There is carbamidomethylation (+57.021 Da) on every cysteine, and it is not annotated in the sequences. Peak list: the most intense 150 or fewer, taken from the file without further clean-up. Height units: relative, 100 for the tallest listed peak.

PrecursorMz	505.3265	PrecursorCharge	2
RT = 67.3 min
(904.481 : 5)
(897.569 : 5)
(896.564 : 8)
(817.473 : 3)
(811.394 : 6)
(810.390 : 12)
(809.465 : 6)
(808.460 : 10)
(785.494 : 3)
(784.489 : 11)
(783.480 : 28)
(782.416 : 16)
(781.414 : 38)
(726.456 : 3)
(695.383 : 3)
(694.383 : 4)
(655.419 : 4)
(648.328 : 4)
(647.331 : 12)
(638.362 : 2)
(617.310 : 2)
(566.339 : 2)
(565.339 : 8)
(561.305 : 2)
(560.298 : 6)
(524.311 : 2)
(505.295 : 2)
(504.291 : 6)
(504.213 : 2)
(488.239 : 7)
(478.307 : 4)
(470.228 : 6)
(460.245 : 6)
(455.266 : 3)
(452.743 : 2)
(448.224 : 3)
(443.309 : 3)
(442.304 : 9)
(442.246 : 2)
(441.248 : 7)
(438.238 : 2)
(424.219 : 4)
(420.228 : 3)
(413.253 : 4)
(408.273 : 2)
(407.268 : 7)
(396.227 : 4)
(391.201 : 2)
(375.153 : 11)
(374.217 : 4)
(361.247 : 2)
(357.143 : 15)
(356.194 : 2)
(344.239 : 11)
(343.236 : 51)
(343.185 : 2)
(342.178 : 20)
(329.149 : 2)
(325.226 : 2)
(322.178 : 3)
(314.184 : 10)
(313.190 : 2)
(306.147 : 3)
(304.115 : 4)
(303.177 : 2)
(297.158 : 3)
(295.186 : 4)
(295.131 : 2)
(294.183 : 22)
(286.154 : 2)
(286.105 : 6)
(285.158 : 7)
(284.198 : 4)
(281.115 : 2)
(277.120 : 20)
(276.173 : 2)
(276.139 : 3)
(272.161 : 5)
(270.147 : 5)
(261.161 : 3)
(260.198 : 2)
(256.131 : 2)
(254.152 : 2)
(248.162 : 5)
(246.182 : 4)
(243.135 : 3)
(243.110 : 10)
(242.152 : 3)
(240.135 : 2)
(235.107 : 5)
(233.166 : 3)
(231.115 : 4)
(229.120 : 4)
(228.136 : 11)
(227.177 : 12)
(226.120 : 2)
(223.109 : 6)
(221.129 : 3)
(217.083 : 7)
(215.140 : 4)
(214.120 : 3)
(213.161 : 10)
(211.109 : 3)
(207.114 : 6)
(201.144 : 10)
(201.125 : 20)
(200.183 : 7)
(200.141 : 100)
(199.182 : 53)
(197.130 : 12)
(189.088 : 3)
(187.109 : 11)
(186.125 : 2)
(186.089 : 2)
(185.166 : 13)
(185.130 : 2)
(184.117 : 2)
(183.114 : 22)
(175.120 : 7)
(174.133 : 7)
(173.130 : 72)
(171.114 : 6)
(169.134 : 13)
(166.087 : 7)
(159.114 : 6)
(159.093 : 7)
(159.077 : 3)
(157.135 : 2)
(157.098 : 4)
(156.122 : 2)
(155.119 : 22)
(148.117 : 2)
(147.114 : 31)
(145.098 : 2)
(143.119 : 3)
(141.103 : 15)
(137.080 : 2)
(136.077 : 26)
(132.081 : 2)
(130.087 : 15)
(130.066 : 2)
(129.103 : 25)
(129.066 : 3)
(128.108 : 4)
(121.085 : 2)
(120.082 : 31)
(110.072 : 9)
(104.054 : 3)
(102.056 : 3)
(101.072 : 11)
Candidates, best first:
- ILGANVVPVK | confident, 99%
Mods: none | Elemental formula: C47H84N12O12 | Monoisotopic mass: 1008.6332 Da | Precursor error: +5.2 ppm | Matched intensity: 27% | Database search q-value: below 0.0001 | Protein: Tryptophan synthase (TRP5, A0A1D8PMH6) | Organism: Candida albicans | Precursor neutral mass: 1008.638 Da
Fragment matches: 129.103 is y1-H2O | 130.087 is y1-NH3 | 147.114 is y1 | 148.117 is y1 13C | 199.182 is a2 | 200.183 is a2 13C | 227.177 is b2 | 242.152 is int. LGA | 243.110 is int. GAN | 246.182 is y2 | 284.198 is b3 | 285.158 is int. ANV | 313.190 is int. NVV | 325.226 is y3-H2O | 342.178 is int. GANV | 343.236 is y3 | 344.239 is y3 13C | 356.194 is int. LGAN | 442.304 is y4 | 443.309 is y4 13C | 655.419 is y6 | 726.456 is y7 | 783.480 is y8 | 784.489 is y8 13C | 785.494 is y8 13C2 | 896.564 is y9 | 897.569 is y9 13C

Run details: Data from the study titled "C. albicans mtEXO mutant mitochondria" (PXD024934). Organism of origin: Candida albicans. The sample: material: isolated mitochondria; extract: FASP trypsin digest. Cleaved with trypsin. Spectra from LTQ Orbitrap Elite, fragmentation method HCD.